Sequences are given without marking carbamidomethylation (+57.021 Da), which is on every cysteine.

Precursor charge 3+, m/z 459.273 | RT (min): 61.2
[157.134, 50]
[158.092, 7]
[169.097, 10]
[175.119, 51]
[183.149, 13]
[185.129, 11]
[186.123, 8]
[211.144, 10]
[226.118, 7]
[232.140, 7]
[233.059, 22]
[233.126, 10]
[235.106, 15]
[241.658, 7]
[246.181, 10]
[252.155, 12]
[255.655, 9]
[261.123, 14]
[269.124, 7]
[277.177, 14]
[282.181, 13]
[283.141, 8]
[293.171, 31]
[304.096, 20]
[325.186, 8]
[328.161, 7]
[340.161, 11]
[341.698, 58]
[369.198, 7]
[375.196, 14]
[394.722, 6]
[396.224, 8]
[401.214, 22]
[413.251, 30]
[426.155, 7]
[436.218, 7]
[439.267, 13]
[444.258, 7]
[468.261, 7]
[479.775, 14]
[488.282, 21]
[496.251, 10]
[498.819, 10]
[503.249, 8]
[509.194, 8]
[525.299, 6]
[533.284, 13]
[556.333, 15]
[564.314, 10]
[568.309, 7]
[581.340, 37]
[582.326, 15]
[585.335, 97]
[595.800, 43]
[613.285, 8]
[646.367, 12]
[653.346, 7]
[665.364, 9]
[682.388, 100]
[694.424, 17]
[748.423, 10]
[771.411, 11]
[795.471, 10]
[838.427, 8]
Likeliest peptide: IKGNPALPPLAER (confidence 99%)
Modifications: none
Molecular formula: C62H106N18O17
Theoretical neutral mass: 1374.7983 Da
Bonds covered: 8 of 12
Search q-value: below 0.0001
From protein: Oligopeptide ABC transporter, periplasmic oligopeptide-binding protein (SPO0706, Q5LVJ5)
Protein positions: 70-82
Species: Ruegeria pomeroyi
Explained peaks: 157.134 -> internal AL-CO, 158.092 -> y1-NH3, 169.097 -> internal PA, 175.119 -> y1, 183.149 -> internal LP-CO, 185.129 -> internal AL, 186.123 -> internal KG, 211.144 -> internal LP, 255.655 -> b5^2, 269.124 -> internal GNP, 282.181 -> b3-NH3, 283.141 -> internal NPA, 293.171 -> y5^2, 340.161 -> internal GNPA, 341.698 -> y6^2, 375.196 -> y3, 396.224 -> b4-NH3, 413.251 -> b4, 488.282 -> y4, 564.314 -> b6-NH3, 568.309 -> y5-NH3, 581.340 -> b6, 585.335 -> y5, 665.364 -> y6-NH3, 682.388 -> y6, 694.424 -> b7, 795.471 -> y7

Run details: Organisms in this study: Alteromonas macleodii and Ruegeria pomeroyi DSS-3. The sample: strain: DSS-3; material: cells; medium: glucose + acetate. Proteins were digested with trypsin. Mass spectrometer used: Orbitrap Fusion.